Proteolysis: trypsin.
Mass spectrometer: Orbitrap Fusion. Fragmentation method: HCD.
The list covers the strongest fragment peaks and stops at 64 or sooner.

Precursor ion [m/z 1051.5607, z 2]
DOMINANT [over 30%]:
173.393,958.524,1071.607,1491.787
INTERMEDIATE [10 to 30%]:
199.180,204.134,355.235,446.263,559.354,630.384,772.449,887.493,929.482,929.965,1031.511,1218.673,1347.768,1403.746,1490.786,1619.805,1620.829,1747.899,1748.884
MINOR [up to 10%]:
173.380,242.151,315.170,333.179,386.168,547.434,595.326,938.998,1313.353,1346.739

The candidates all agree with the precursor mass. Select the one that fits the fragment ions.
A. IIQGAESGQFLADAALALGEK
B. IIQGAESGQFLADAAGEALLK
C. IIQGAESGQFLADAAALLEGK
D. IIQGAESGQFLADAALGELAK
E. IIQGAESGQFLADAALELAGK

Candidate C, IIQGAESGQFLADAAALLEGK. Counting the matched b and y ions gives 15 for A, 13 for B, 17 for C, 13 for D and 14 for E.

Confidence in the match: 99%
Ions assigned: 199.18 a2 | 204.13 y2 | 242.15 IQ internal | 315.17 y3-H2O | 333.18 y3 | 355.24 b3 | 386.17 QGAE internal | 446.26 y4 | 559.35 y5 | 630.38 y6 | 772.45 y8 | 887.49 y9 | 929.48 y19-H2O++ | 929.97 y19-NH3++ | 958.52 y10 | 1031.51 b10 | 1071.61 y11 | 1218.67 y12 | 1346.74 y13 | 1403.75 y14 | 1490.79 y15 | 1491.79 y15 iso1 | 1619.81 y16 | 1747.90 y18